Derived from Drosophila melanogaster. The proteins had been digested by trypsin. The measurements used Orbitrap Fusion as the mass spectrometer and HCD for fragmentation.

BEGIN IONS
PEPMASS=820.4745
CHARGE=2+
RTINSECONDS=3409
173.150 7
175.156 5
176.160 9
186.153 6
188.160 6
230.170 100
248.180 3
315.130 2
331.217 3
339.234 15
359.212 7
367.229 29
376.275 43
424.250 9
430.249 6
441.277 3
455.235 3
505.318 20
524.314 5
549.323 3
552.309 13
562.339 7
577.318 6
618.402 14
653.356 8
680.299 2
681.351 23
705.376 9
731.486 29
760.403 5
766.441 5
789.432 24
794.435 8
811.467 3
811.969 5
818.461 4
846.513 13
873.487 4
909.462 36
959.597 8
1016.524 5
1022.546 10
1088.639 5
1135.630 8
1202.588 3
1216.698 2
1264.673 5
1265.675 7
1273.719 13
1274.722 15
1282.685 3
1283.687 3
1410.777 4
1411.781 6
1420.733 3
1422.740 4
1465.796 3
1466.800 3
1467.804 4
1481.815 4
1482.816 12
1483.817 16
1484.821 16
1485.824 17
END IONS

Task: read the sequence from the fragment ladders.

The precursor is at m/z 820.4745, its charge is 2+, and its neutral mass is 1638.934 Da.

y fragments, read from the C-terminus, starting with one water and one proton (19.018):
y1 376.275: +357.257 = K(+229.16)
y2 505.318: +129.043 = E
y3 618.402: +113.084 = L/I
y4 731.486: +113.084 = L/I
y5 846.513: +115.027 = D
y6 959.597: +113.084 = L/I
y7 1088.639: +129.042 = E
y8 1216.698: +128.059 = Q
y9 1273.719: +57.021 = G
Difference between MH+ and the last y ion: 366.22 = H with the terminal +229.16

From a start of one proton (1.007), the b ions read from the N-terminal end:
b1 367.229: +366.222 = H with the terminal +229.16
b2 424.250: +57.021 = G
b3 552.309: +128.059 = Q
b4 681.351: +129.042 = E
b5 794.435: +113.084 = L/I
b6 909.462: +115.027 = D
b7 1022.546: +113.084 = L/I
b8 1135.630: +113.084 = L/I
b9 1264.673: +129.043 = E
From the last b ion up to MH+ less water: 357.26 = K(+229.16)

Assigned peptide (tmt)-HGQEIDLLEK(tmt), theoretical mass 1638.935 Da. Telling L from I takes more than these masses.

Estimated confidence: firm
Peak assignments: [(230.170, "tag ion"), (376.275, "y1"), (909.462, "b6"), (731.486, "y4"), (367.229, "b1"), (681.351, "b4"), (505.318, "y2"), (1274.722, "y9 13C"), (339.234, "a1"), (618.402, "y3"), (552.309, "b3"), (846.513, "y5"), (1273.719, "y9"), (1022.546, "b7"), (424.250, "b2"), (959.597, "y6"), (653.356, "a4"), (1135.630, "b8"), (794.435, "b5"), (1265.675, "b9 13C"), (1088.639, "y7"), (1264.673, "b9"), (524.314, "a3"), (811.969, "prec-H2O 2+ 13C"), (766.441, "a5"), (811.467, "prec-H2O 2+"), (455.235, "b6 2+"), (1216.698, "y8"), (315.130, "internal-GQE")]
Probably co-isolated: (tmt)-EAFQLM(ox)DADK(tmt) [z=2] - b2 430.249, y3 562.339, b3 577.318, b4 705.376, b5 818.461